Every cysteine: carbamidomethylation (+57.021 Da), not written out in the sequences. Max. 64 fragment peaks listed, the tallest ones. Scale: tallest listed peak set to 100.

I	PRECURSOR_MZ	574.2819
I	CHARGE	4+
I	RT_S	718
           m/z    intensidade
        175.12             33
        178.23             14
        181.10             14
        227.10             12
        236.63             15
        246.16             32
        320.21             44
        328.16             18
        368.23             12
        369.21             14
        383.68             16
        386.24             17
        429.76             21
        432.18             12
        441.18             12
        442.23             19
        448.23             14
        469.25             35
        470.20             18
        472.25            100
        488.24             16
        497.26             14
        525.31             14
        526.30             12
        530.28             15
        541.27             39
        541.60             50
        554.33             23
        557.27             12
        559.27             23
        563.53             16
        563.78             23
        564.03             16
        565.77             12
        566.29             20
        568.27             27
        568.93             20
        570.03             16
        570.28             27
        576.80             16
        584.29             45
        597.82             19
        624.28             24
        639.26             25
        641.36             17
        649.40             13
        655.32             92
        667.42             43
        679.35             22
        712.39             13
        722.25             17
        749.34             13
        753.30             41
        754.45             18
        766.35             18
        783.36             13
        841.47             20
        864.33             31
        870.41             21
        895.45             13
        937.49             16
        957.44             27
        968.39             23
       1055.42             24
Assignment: DSHTRTTHYGSLPQKSQHGR picked at isotope +1 [0.90]
Elemental formula: C95H149N35O32 | Matched intensity: 16% | Organism: Mus musculus
Assignments: {"175.12": "y1+", "369.21": "y3+", "441.18": "b4+", "469.25": "y8++", "497.26": "y4+", "566.29": "y15+++", "584.29": "y5+", "597.82": "y11++", "679.35": "y12++", "712.39": "y6+", "937.49": "y8+"}

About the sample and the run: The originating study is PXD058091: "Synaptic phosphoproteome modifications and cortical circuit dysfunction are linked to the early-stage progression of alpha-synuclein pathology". Derived from Mus musculus. The sample: strain: C57; material: sensorimotor cortex homogenate; treatment: monomeric alpha-synuclein (control); time: 3 months post-injection; extract: phosphopeptide enrichment (PolyMAC). Proteolytic enzyme: trypsin. Precursors were fragmented using HCD; instrument: Orbitrap Fusion Lumos.